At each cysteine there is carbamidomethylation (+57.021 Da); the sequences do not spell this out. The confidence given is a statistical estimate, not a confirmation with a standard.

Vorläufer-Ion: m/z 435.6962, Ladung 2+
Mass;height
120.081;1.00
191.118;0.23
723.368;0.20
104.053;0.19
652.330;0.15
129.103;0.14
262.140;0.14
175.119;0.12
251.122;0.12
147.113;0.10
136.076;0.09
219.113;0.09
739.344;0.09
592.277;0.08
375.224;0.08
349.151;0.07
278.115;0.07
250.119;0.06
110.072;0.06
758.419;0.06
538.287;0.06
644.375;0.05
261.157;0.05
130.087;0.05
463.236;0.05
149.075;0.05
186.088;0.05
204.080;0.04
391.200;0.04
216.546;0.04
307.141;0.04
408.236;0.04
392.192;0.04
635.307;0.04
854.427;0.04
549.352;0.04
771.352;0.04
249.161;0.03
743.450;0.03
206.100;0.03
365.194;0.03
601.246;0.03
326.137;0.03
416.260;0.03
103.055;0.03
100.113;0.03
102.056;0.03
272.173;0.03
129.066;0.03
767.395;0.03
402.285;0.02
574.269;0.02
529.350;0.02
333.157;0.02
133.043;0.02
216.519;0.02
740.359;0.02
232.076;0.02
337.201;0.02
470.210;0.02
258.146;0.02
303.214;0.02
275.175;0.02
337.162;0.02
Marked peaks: y1 +K 147.113, y3 +GG 261.157, y4 +M 392.192, y5 +A 463.236, y6 +E 592.277, y7 +F 739.344, y1-18 129.103, y1-17 130.087, y6-18 574.269, a2 251.122, imm E 102.056, imm M 104.053, imm F 120.081
Interpretation: MFEAMGGK (0.99)
Chemical formula: C37H59N9O11S2
Calculated monoisotopic mass: 869.3775 Da
Precursor mass error: +0.3 ppm
Intensity explained: 43%
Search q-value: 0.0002
Order not fixed by the main ion series: none
Likely co-fragmented peptide: FANYIDK [z=2] - b2 219.113, y2 262.140, b3 333.157, y3 375.224, y4 538.287, y5 652.330, y6 723.368

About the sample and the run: Sample origin: Homo sapiens. Sample conditions: material: brain tissue; clinical group: idiopathic Parkinson's disease. Enzyme used for proteolysis: trypsin. Fragmentation was carried out by HCD, with Q Exactive HF as the instrument.